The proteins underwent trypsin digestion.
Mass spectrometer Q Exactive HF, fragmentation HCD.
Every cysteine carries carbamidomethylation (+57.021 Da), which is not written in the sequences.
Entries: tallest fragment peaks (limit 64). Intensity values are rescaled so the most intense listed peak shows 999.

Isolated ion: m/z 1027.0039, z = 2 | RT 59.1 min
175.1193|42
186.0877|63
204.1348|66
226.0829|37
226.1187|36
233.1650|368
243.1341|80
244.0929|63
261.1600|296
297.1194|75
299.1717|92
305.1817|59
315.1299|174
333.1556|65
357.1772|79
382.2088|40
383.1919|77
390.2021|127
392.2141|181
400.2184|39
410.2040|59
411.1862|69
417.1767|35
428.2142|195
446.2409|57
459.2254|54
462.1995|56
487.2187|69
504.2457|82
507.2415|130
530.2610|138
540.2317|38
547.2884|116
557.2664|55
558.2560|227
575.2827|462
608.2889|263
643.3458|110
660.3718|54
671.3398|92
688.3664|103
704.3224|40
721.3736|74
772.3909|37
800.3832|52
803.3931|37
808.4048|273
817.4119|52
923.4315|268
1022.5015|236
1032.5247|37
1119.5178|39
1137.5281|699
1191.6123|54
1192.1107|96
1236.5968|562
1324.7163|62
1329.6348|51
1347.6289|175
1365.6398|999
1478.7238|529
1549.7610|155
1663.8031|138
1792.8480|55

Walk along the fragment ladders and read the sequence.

Charge 2+ and m/z 1027.0039 put the neutral mass of the precursor at 2051.993 Da.

With water plus a proton (19.018) as the starting point, the y ladder from the C-terminus reads:
y2 204.1348: +185.1170 = possibly G + K
y3 305.1817: +101.0469 = T
y4 392.2141: +87.0324 = S
y5 507.2415: +115.0274 = D
y6 608.2889: +101.0474 = T
y7 721.3736: +113.0847 = L/I
y8 808.4048: +87.0312 = S
y9 923.4315: +115.0267 = D
y10 1022.5015: +99.0700 = V
y11 1137.5281: +115.0266 = D
y12 1236.5968: +99.0687 = V
y13 1365.6398: +129.0430 = E
y14 1478.7238: +113.0840 = L/I
y15 1549.7610: +71.0372 = A
y16 1663.8031: +114.0421 = N
y17 1792.8480: +129.0449 = E
MH+ minus the last y ion: 260.15 = possibly F + L/I

b ions, from the N-terminus, starting at a proton (1.007):
b2 261.1600: +260.1527 = possibly F + L/I
b3 390.2021: +129.0421 = E
b4 504.2457: +114.0436 = N
b5 575.2827: +71.0370 = A
b6 688.3664: +113.0837 = L/I
b7 817.4119: +129.0455 = E

The steps fix <260.1527>ENALEVDVDSLTDST<185.1170>, where a mass stands for residues that they leave open. L is written for L/I.

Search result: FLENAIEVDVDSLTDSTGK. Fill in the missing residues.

260.1527: FL, 260.152 by calculation
185.1170: GK, 185.116 by calculation
Peptide mass: 2051.990 Da (calculated).

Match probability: 0.99
What each peak is: y2 (204.1348); y3 (305.1817); y4 (392.2141); y5 (507.2415); y6 (608.2889); y7 (721.3736); y8 (808.4048); y9 (923.4315); y10 (1022.5015); y11 (1137.5281); y12 (1236.5968); y13 (1365.6398); y14 (1478.7238); y15 (1549.7610); y16 (1663.8031); y17 (1792.8480); b2 (261.1600); b3 (390.2021); b4 (504.2457); b5 (575.2827); b6 (688.3664); b7 (817.4119); y11-H2O (1119.5178); y13-H2O (1347.6289); b4-NH3 (487.2187); b5-NH3 (558.2560); b6-NH3 (671.3398); b7-NH3 (800.3832); a2 (233.1650); a5 (547.2884); a6 (660.3718); NA internal (186.0877); EN-H2O internal (226.0829); LE internal (243.1341); EN internal (244.0929); ENA-H2O internal (297.1194); NAI internal (299.1717); ENA internal (315.1299); LEN internal (357.1772); LENA internal (428.2142)